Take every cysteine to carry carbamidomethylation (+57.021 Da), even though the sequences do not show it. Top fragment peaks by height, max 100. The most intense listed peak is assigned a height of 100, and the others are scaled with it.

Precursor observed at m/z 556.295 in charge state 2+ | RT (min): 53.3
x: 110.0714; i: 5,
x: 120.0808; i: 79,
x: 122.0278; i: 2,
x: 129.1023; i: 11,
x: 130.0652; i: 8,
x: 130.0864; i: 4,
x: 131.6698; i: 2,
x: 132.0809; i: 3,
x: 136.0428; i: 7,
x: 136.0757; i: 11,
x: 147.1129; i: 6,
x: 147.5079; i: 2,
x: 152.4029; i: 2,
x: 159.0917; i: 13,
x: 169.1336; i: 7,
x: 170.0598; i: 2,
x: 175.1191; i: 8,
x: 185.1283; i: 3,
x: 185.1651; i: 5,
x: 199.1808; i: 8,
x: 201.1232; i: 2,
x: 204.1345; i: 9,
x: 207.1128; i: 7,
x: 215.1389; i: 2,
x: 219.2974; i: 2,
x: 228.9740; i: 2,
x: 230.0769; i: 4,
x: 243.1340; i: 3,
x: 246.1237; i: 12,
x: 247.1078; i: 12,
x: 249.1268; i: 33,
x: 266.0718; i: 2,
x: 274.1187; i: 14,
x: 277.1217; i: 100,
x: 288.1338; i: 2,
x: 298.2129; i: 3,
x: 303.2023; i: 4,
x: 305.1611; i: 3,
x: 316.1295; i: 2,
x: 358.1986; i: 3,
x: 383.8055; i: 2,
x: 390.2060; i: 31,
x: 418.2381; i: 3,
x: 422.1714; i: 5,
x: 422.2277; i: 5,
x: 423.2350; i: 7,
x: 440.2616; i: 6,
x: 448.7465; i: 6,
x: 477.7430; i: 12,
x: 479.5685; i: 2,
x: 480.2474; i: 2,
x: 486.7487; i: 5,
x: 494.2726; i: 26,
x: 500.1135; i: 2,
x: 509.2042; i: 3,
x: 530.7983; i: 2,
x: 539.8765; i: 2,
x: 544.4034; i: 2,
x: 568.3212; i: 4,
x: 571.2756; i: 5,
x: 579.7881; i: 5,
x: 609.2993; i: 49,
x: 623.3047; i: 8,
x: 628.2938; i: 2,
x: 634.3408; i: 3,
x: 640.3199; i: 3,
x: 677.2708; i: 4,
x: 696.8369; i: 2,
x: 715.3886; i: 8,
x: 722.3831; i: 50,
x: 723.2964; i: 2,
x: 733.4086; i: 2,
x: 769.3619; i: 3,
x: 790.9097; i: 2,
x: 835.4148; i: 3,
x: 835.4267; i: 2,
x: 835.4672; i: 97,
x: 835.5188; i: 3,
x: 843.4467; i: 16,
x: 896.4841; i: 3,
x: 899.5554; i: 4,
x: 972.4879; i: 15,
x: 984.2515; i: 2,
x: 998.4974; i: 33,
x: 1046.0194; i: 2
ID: LM(diox)LLDATFR
Conf.: probable
Mods: dioxidation on M2; Calculated mass: 1110.5743 Da; Bonds covered: 7 of 8; Protein match: Neutral cholesterol ester hydrolase 1 (NCEH1, Q6PIU2); Position in protein: 33-41; Protein's organism: Homo sapiens
Explained peaks: 175.1191 y1, 423.2350 y3, 494.2726 y4, 609.2993 y5, 722.3831 y6, 835.4672 y7, 418.2381 y7^2, 998.4974 y8, 277.1217 b2, 390.2060 b3, 305.1611 y2-17, 249.1268 a2, 120.0808 imm. F

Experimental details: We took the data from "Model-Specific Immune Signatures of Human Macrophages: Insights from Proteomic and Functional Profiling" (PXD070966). Sample from Homo sapiens. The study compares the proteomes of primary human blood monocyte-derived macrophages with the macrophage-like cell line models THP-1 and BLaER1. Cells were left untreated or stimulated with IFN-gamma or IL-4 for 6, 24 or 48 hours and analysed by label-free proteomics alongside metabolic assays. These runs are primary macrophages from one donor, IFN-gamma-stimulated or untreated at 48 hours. Sample details: material: PBMC-derived macrophages; treatment: untreated; time: 48 h; medium: RPMI-1640 with 5% human serum and M-CSF. The protease used was trypsin. Acquired on Orbitrap Exploris 480 with HCD.